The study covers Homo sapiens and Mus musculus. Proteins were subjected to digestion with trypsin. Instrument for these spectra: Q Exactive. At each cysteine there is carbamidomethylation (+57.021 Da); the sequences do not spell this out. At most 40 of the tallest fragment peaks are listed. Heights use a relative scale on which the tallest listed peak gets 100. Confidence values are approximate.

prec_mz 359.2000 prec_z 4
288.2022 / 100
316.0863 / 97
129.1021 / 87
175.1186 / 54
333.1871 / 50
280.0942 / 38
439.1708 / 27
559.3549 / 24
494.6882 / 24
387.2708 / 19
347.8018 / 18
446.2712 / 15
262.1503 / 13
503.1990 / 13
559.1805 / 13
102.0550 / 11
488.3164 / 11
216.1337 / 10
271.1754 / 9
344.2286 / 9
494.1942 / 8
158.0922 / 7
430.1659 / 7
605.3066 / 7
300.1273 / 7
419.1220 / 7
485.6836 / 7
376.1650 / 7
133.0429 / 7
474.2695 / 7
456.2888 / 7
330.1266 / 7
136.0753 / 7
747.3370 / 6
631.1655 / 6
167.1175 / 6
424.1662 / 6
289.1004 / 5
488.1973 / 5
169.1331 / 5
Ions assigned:
288.2022 → y2
175.1186 → y1
559.3549 → y5
387.2708 → y3
102.0550 → immonium E
488.3164 → y4
216.1337 → b2
271.1754 → y2-NH3
344.2286 → y6^2+
158.0922 → y1-NH3
419.1220 → internal CEE
376.1650 → b3
133.0429 → immonium C(cam)
456.2888 → y8-H2O^2+
747.3370 → b6
Best match: SKCEEIKATVIR, 99%
PTMs: only the fixed ones | Elemental formula: C60H108N18O20S | Calculated mass: 1432.7708 Da | Precursor mass error: +0.1 ppm | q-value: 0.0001 | Neutral mass: 1432.771 Da | Order not shown by the fragments: S1-K2, E4-I6